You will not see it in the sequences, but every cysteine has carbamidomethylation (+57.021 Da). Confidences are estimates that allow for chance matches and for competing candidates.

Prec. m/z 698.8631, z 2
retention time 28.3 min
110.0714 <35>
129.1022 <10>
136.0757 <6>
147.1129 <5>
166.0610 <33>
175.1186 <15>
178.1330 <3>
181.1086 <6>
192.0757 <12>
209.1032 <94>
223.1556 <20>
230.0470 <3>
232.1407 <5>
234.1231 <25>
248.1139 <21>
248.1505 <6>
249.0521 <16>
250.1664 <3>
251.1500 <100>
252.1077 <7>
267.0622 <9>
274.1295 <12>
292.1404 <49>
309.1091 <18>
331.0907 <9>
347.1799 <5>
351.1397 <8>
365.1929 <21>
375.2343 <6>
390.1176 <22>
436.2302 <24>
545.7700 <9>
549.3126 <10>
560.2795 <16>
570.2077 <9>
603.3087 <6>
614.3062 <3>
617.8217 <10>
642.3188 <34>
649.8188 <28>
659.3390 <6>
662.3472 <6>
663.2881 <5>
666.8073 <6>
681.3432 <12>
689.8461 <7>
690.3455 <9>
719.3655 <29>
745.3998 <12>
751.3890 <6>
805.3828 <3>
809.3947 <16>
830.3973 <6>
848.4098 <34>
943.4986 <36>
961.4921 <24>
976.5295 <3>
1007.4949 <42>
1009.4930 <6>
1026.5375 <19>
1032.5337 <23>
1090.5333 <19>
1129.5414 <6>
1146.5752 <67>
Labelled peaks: {"175.1186": "y1 +R", "375.2343": "y3 +LS", "662.3472": "y6 +GTQ[Deamidated]", "719.3655": "y7 +G", "848.4098": "y8 +E", "961.4921": "y9 +I", "1032.5337": "y10 +A", "1146.5752": "y11 +N", "642.3188": "y12²⁺ +H", "251.1500": "b2 +LH", "365.1929": "b3 +N", "436.2302": "b4 +A", "549.3126": "b5 +I", "830.3973": "y8-H2O", "1129.5414": "y11-NH3", "347.1799": "b3-H2O", "223.1556": "a2", "690.3455": "p-NH3²⁺", "252.1077": "HN internal", "110.0714": "H immonium"}
Shortlist: {"LHNAIEGGTQ[Deamidated]LSR": "high, 99%"}
Precursor neutral mass: 1395.712 Da

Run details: Sample species: Homo sapiens. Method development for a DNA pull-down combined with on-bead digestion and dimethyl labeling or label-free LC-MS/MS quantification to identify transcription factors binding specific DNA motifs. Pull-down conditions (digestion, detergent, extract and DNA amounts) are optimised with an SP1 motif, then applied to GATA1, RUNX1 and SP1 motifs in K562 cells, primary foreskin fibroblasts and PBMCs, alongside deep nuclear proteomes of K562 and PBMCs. Recorded for this sample: method: label-free. Proteolytic enzyme: trypsin. The data were collected using HCD fragmentation.